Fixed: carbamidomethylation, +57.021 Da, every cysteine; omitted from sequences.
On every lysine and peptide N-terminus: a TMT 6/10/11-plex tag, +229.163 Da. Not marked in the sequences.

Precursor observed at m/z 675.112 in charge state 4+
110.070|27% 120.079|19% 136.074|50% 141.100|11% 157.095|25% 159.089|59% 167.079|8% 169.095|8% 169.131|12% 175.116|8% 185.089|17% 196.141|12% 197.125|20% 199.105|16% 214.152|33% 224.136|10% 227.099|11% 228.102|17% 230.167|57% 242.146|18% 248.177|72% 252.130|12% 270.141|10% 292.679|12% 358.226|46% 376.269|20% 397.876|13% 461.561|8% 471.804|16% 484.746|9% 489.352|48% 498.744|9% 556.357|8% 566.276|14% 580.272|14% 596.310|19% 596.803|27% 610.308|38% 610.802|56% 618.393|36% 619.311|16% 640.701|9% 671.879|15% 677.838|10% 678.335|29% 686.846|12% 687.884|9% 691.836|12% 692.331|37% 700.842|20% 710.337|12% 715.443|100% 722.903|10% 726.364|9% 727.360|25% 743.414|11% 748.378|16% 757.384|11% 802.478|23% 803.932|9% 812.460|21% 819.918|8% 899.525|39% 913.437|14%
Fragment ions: 489.352: y2 +KL, 618.393: y3 +E, 715.443: y4 +P, 802.478: y5 +S, 899.525: y6 +P, 358.226: b1 +Q, 619.311: b9++, 700.842: b10++ +Y, 757.384: b11++ +I, 610.308: b9-H2O++, 610.802: b9-NH3++, 691.836: b10-H2O++, 692.331: b10-NH3++, 748.378: b11-H2O++, 157.095: int(PS-CO), 167.079: int(PS-H2O), 169.131: int(VP-CO), 185.089: int(PS), 197.125: int(VP), 199.105: int(PE-CO), 227.099: int(PE), 110.070: immonium H, 136.074: immonium Y, 159.089: immonium W, 230.167: cleaved tag
Interpretation: QIIEDQSGHYIWVPSPEKL
Match confidence: 99%
Modifications: only the fixed ones; Organism: Mus musculus

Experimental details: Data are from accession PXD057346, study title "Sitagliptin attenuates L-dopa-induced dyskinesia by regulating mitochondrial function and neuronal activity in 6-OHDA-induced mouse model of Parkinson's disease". Sample species: Mus musculus. enzyme=trypsin. Acquisition details: instrument Orbitrap Exploris 240, fragmentation HCD.